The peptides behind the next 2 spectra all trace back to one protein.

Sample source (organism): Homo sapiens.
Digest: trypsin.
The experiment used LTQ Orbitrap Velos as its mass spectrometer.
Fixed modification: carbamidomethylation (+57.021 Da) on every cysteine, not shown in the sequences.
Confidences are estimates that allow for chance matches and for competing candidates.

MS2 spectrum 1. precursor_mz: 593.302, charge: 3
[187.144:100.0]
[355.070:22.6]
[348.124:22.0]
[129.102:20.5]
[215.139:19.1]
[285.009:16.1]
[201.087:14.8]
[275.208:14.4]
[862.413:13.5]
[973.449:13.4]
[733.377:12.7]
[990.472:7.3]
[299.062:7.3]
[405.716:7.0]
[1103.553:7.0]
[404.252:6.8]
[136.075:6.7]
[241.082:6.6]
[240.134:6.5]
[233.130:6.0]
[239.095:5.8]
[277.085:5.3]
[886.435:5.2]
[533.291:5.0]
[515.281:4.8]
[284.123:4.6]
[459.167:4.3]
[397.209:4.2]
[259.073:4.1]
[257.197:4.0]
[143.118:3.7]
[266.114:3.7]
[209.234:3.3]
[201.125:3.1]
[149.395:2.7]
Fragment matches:
a2+ 187.144
int(AEM[+15.9949]) 348.124
y1-H2O+ 129.102
b2+ 215.139
int(AE) 201.087
y2+ 275.208
y7+ 862.413
y8-NH3+ 973.449
y6+ 733.377
y8+ 990.472
y9+ 1103.553
y3+ 404.252
int(EM[+15.9949]) 277.085
y4+ 533.291
y4-H2O+ 515.281
b4-H2O+ 397.209
int(EM[+15.9949]-H2O) 259.073
y2-H2O+ 257.197
Proposed sequence: TLAEM[+15.9949]LLQEAEEEKK
Conf.: 0.99

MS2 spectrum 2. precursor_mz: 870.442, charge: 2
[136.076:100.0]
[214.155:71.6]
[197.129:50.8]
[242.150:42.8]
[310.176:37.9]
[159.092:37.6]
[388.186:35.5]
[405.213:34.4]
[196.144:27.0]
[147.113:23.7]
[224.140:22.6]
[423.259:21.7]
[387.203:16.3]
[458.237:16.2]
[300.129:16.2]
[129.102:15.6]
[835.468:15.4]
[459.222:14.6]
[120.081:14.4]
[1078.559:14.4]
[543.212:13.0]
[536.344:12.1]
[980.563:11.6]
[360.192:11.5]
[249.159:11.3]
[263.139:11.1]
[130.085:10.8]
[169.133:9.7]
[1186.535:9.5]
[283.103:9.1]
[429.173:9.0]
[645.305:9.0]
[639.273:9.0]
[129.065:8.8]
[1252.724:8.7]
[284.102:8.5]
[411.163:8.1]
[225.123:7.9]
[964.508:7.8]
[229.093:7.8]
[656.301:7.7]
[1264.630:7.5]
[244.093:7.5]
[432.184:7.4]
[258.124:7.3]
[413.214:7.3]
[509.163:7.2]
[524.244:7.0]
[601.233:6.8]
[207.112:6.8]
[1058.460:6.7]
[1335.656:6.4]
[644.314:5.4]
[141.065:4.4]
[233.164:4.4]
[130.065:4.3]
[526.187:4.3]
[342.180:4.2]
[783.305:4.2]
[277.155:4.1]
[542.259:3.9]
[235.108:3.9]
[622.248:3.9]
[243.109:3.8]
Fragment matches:
Imm-Y 136.076
a2+ 214.155
b2+ 242.150
y2+ 310.176
Imm-W 159.092
b3-NH3+ 388.186
b3+ 405.213
y1+ 147.113
b2-H2O+ 224.140
y3+ 423.259
b3-H2O+ 387.203
b4-H2O+ 458.237
int(GNQ) 300.129
y1-H2O+ 129.102
y7+ 835.468
b4-NH3+ 459.222
y9+ 1078.559
y4+ 536.344
int(LY-CO) 249.159
y1-NH3+ 130.085
b10-H2O+ 1186.535
int(EGNQ) 429.173
b5-NH3+ 645.305
b2-NH3+ 225.123
y8+ 964.508
y10+ 1264.630
int(NE) 244.093
int(AW) 258.124
int(GNQI) 413.214
int(YA-CO) 207.112
b9-H2O+ 1058.460
y11+ 1335.656
b5-H2O+ 644.314
int(LY) 277.155
int(YA) 235.108
int(NQ) 243.109
Proposed sequence: QLYAWNEGNQIIYK
Conf.: 0.99

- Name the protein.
  Olfactomedin-like protein 1 (OLFML1, Q6UWY5).

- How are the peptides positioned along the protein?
  TLAEMLLQEAEEEKK (118-132), QLYAWNEGNQIIYK (379-392).

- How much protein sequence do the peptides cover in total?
  Together they cover 29 out of 402 residues (7%).